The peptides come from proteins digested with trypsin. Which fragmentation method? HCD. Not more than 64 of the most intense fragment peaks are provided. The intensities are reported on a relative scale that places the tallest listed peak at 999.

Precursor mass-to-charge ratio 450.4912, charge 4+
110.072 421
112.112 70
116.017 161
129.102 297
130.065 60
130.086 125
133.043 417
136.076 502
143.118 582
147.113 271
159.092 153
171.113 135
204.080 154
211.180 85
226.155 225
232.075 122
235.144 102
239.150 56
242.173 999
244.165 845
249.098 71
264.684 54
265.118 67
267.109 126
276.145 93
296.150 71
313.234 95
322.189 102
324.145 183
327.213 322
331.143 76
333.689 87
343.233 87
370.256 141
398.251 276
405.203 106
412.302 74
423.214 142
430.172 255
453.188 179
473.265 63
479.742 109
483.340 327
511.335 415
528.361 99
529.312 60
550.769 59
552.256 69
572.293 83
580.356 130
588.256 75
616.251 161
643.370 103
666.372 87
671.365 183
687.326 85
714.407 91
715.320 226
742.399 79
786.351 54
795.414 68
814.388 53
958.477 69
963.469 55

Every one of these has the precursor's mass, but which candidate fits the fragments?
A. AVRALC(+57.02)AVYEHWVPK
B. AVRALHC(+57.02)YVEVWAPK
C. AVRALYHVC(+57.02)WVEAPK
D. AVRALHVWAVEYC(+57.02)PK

AVRALC(+57.02)AVYEHWVPK (A). Counting the matched b and y ions gives 15 for A, 6 for B, 6 for C and 6 for D.

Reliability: 0.99
Assignments:
* 147.113 = y1
* 244.165 = y2
* 343.233 = y3
* 529.312 = y4
* 666.372 = y5
* 333.689 = y5++
* 795.414 = y6
* 958.477 = y7
* 479.742 = y7++
* 171.113 = b2
* 327.213 = b3
* 398.251 = b4
* 511.335 = b5
* 671.365 = b6
* 742.399 = b7
* 129.102 = y1-H2O
* 130.086 = y1-NH3
* 226.155 = y2-H2O
* 143.118 = a2
* 370.256 = a4
* 483.340 = a5
* 643.370 = a6
* 714.407 = a7
* 204.080 = internal-C(+57.02)A-CO
* 232.075 = internal-C(+57.02)A
* 249.098 = internal-EH-H2O
* 267.109 = internal-EH
* 296.150 = internal-HW-CO
* 324.145 = internal-HW
* 331.143 = internal-C(+57.02)AV
* 423.214 = internal-HWV
* 430.172 = internal-YEH
* 453.188 = internal-EHW
* 552.256 = internal-EHWV
* 616.251 = internal-YEHW
* 110.072 = imm H
* 133.043 = imm C(cam)
* 136.076 = imm Y
* 159.092 = imm W